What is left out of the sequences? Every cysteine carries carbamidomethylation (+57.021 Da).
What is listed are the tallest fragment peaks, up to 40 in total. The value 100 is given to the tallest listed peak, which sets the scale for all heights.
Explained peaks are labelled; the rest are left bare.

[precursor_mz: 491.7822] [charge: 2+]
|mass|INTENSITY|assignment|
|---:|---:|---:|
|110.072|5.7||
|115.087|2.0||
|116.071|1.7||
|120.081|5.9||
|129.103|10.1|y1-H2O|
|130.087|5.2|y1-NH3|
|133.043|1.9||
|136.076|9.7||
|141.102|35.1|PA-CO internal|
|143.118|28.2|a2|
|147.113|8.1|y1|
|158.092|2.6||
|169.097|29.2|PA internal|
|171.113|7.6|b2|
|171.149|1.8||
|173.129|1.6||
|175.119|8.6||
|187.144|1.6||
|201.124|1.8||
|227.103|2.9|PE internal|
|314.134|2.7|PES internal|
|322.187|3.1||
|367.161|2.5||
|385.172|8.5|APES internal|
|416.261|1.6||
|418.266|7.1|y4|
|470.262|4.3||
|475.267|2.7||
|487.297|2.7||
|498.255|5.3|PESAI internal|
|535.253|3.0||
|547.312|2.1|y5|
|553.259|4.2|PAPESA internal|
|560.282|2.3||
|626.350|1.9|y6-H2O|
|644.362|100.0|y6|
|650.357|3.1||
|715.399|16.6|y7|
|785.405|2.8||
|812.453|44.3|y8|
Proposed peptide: AVPAPESAIK
Estimated probability: 99%
Not ruled out: none close
PTMs: none | Elemental formula: C44H75N11O14 | Monoisotopic mass: 981.5495 Da | Matched intensity: 81% | Neutral mass: 981.550 Da

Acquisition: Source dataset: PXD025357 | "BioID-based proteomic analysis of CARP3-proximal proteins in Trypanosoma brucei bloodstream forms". In terms of species, the sample is from Trypanosoma brucei. The sample: material: cells; time: bloodstream form. For digestion, trypsin was used. The peptides were measured on Q Exactive. Fragment m/z values are singly charged equivalents where a charge could be assigned, and as recorded otherwise.